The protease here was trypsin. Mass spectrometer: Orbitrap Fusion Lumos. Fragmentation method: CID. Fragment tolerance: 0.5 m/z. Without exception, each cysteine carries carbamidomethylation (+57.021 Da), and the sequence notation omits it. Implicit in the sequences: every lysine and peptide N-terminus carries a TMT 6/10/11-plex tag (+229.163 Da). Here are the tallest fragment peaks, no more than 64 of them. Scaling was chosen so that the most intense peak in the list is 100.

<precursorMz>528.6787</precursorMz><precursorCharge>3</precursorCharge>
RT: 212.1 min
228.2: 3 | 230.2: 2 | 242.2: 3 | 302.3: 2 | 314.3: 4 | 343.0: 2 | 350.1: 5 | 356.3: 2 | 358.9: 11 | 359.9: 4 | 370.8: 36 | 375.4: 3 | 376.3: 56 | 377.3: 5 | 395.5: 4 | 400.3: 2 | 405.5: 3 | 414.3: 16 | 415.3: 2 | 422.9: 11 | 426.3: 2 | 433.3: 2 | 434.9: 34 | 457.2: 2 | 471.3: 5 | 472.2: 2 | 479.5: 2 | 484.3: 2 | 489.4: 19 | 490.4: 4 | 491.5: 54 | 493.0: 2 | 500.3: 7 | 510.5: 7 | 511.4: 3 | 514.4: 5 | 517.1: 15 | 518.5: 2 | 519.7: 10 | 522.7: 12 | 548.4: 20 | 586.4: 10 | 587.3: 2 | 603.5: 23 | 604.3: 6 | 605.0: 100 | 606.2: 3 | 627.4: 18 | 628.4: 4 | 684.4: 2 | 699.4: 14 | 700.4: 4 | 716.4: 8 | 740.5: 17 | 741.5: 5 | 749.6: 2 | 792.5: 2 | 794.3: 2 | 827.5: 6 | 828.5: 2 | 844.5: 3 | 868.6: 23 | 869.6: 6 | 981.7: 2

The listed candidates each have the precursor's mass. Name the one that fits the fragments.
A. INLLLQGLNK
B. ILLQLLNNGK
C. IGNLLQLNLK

C - IGNLLQLNLK. Matched fragment ions of the b and y series: 7 for A, 3 for B and 16 for C.

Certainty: high
Annotation:
- y3 2+, 302.3
- y4 2+, 358.9
- b5 2+, 370.8
- y1, 376.3
- y1 isotope, 377.3
- b2, 400.3
- y5 2+, 422.9
- b6 2+, 434.9
- y2, 489.4
- y2 isotope, 490.4
- b7 2+, 491.5
- b3, 514.4
- precursor-H2O 3+, 522.7
- b8 2+, 548.4
- y3-NH3, 586.4
- y3-NH3 isotope, 587.3
- y3, 603.5
- y3 isotope, 604.3
- b9 2+, 605.0
- b4, 627.4
- b4 isotope, 628.4
- y4-NH3, 699.4
- y4-NH3 isotope, 700.4
- y4, 716.4
- b5, 740.5
- b5 isotope, 741.5
- y5-NH3, 827.5
- y5-NH3 isotope, 828.5
- y5, 844.5
- b6, 868.6
- b6 isotope, 869.6
- b7, 981.7